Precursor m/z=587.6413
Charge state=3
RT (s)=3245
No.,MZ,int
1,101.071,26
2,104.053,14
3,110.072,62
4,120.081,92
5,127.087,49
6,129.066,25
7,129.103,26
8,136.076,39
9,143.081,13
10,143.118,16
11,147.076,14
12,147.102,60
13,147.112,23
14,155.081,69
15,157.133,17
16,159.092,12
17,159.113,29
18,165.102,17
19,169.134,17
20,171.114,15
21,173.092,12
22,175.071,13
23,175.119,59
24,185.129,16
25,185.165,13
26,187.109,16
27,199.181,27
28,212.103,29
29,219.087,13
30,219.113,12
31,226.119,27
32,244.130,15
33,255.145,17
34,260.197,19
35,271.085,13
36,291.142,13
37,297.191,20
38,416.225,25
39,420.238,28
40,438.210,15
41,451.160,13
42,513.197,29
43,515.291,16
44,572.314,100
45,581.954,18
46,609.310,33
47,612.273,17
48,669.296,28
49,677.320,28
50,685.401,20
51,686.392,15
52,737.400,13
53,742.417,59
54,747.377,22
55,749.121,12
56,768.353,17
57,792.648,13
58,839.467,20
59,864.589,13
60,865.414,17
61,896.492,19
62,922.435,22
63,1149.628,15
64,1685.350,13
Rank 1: SSGSGHVGPVGPGLGVSGPR [secure, 99%]
Mods: none
Calculated monoisotopic mass: 1759.8965 Da
Precursor error: +3.1 ppm
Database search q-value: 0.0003
Source protein: Uncharacterized protein (CHLRE_10g440550v5, A0A2K3DAH4)
Residues: 25-44
Protein's organism: Chlamydomonas reinhardtii
Precursor neutral mass: 1759.902 Da
Fragment matches:
m/z 175.119: y1
m/z 165.102: y3²⁺
m/z 416.225: y4
m/z 515.291: y5
m/z 572.314: y6
m/z 685.401: y7
m/z 742.417: y8
m/z 839.467: y9
m/z 420.238: y9²⁺
m/z 896.492: y10
m/z 1149.628: y13
m/z 175.071: b2
m/z 513.197: b6
m/z 612.273: b7
m/z 669.296: b8
m/z 865.414: b10
m/z 922.435: b11
m/z 255.145: y2-NH3
m/z 147.076: a2
m/z 581.954: p-NH3³⁺
m/z 212.103: int(GPG)
m/z 226.119: int(GVS-H2O)
m/z 244.130: int(GVS)
m/z 110.072: imm. H

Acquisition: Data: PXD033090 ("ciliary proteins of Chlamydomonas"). The sample originates from Chlamydomonas reinhardtii. Proteins were cut into peptides with trypsin. Tandem mass spectra were obtained on Q Exactive HF by means of HCD fragmentation.